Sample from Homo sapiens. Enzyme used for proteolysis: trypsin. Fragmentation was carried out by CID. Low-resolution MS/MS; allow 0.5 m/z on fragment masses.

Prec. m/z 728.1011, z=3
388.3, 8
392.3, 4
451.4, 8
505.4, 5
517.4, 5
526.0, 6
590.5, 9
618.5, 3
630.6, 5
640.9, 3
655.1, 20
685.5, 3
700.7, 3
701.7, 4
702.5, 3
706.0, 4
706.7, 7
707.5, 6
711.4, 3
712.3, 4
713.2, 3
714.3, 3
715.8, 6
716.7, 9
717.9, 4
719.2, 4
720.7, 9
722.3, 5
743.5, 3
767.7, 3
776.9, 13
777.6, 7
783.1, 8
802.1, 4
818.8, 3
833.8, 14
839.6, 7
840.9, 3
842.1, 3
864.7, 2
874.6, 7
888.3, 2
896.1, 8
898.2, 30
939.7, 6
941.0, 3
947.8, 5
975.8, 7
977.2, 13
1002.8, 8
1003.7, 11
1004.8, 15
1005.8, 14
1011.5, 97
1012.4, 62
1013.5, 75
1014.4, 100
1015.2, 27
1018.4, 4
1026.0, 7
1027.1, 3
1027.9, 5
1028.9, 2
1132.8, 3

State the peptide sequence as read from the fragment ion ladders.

At charge 3+, a precursor m/z of 728.1011 gives a neutral mass of 2181.281 Da.

y series, read from the C-terminus, starting from water plus a proton (19.018):
y ion 388.3: +369.3 = unidentified residues
y ion 517.4: +129.1 = E
y ion 630.6: +113.2 = L/I
y ion 743.5: +112.9 = L/I
y ion 874.6: +131.1 = M
y ion 1003.7: +129.1 = E
y ion 1132.8: +129.1 = E
What is left from the last y ion to MH+: 1049.5 = unidentified residues

With a proton (1.007) as the starting point, the b ladder from the N-terminus reads:
b1 392.3: +391.3 = S with the terminal +304.21
b2 505.4: +113.1 = L/I
b3 618.5: +113.1 = L/I

The complement of y 1132.8 lies 432.0 from b 618.5: K(+304.21)

What the steps support is (+304.21)-SLLK(+304.21)EEMLLE<gap 369.3>; they leave the rest open. Mass does not tell L from I, so L stands for either.

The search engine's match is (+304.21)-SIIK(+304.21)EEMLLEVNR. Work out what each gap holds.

The gap of 369.3 is VNR, calculated 369.212.
Whole peptide: calculated 2181.269 Da, measured 2181.281.

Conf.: 0.99
Assigned peaks: 388.3: y3, 392.3: b1, 505.4: b2, 517.4: y4, 590.5: a3 or b5 2+, 618.5: b3, 630.6: y5, 655.1: b6 2+, 720.7: b7 2+, 743.5: y6, 776.9: b8 2+, 783.1: y10 2+, 833.8: b9 2+, 839.6: y11 2+, 874.6: y7, 898.2: b10 2+, 947.8: b11 2+, 1003.7: y8, 1004.8: b12 2+, 1132.8: y9